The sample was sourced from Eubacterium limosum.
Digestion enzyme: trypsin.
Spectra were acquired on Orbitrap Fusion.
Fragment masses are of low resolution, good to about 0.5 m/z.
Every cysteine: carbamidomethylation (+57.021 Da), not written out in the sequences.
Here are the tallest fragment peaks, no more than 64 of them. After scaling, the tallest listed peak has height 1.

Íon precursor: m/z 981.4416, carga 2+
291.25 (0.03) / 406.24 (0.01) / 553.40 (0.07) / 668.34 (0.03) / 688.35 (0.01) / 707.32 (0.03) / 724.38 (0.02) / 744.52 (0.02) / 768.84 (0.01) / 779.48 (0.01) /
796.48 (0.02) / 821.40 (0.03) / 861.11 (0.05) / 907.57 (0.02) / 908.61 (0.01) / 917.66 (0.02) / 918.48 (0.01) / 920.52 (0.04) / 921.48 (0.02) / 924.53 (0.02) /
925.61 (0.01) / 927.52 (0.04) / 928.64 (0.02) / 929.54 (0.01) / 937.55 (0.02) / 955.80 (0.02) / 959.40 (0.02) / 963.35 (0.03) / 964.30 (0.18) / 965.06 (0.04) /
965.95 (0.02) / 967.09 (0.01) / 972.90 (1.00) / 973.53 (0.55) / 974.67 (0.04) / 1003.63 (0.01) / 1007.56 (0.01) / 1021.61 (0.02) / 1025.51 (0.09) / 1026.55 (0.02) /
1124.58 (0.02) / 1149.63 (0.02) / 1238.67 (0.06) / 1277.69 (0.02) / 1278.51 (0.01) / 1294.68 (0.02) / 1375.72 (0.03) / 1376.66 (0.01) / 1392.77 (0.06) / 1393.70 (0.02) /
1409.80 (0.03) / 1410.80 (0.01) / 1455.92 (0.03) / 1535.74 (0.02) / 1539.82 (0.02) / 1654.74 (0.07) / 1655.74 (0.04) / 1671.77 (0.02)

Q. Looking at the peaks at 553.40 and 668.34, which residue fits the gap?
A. The peaks are 114.94 apart, matching aspartate (D) with residue mass 115.03.

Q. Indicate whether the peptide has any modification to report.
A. No modification to report.

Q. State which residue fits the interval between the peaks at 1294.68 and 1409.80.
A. Taking the difference yields 115.12, in agreement with aspartate (D), residue mass 115.03.

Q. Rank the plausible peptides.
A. QLNACHNVTQQDFDSGK - very strong, 99%

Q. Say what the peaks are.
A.
ion	m/z
y3	291.25
y4	406.24
y5	553.40
y6	668.34
b6-NH3	707.32
b6	724.38
y7	796.48
b7-NH3	821.40
y15 2+	861.11
b8-NH3	920.52
b8-NH3 M+1	921.48
b8	937.55
precursor-H2O 2+	972.90
y9-H2O	1007.56
y9	1025.51
y9 M+1	1026.55
y10	1124.58
b10-NH3	1149.63
y11	1238.67
b11-NH3	1277.69
b11-NH3 M+1	1278.51
b11	1294.68
y12	1375.72
y12 M+1	1376.66
b12-NH3	1392.77
b12-NH3 M+1	1393.70
b12	1409.80
b12 M+1	1410.80
b14-NH3	1654.74
b14-NH3 M+1	1655.74
b14	1671.77

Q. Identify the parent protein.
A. Metal ABC transporter substrate-binding protein (PTZ04_14955, A0ABT5URH1), residues 294 to 310; it is shared, with other genes numbering 2.

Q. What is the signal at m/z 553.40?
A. That's y5 at m/z 553.40, in other words the last 5 residues (FDSGK), charge 1+.

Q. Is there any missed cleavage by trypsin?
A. No site was missed.

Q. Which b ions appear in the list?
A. b6, b8, b11, b12 and b14.